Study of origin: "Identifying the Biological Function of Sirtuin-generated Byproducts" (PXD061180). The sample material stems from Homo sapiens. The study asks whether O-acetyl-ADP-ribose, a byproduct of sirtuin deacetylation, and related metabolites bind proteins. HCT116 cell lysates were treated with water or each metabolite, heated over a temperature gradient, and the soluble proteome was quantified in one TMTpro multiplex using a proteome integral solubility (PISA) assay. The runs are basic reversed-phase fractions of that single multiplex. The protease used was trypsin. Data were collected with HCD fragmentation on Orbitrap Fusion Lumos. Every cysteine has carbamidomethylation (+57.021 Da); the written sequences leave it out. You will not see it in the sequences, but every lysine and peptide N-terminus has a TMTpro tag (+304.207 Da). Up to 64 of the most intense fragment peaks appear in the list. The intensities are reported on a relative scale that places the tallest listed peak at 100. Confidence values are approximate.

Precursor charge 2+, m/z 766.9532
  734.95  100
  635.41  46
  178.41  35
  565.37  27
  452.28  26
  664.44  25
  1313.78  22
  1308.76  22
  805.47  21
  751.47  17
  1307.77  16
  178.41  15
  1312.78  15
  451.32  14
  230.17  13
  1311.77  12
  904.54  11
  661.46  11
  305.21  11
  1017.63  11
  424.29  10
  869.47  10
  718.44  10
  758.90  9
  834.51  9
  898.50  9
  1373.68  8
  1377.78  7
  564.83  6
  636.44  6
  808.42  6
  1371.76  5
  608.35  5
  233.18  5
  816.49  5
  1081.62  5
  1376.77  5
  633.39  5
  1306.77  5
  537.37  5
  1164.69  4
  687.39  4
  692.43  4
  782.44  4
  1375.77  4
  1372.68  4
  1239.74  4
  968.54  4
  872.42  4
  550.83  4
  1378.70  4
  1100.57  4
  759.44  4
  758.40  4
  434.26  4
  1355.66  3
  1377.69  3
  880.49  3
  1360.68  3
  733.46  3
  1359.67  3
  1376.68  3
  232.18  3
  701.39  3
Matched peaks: precursor-CH4SO++ = 734.95; y3 = 635.41; b2 = 565.37; b1 = 452.28; b3 = 664.44; y5-CH4SO = 805.47; b4 = 751.47; y1 = 451.32; y6-CH4SO = 904.54; cleaved tag = 305.21; y7-CH4SO = 1017.63; a1 = 424.29; y5 = 869.47; y4-CH4SO = 718.44; b5-CH4SO = 834.51; b5 = 898.50; a3 = 636.44; y7 = 1081.62; a2 = 537.37; y4 = 782.44; y6 = 968.54; b5-H2O = 880.49; b4-H2O = 733.46
Proposed sequence: FLVSM(+15.99)PSK
Confidence: secure, 99%
Modified residues: oxidation on M5
Elemental formula: C58[13C]14H119N11[15N]4O18S
Theoretical neutral mass: 1531.8929 Da
Share of listed intensity explained: 56%
Protein's organism: Homo sapiens
Neutral mass: 1531.892 Da
Order not fixed by the main ion series: P6-S7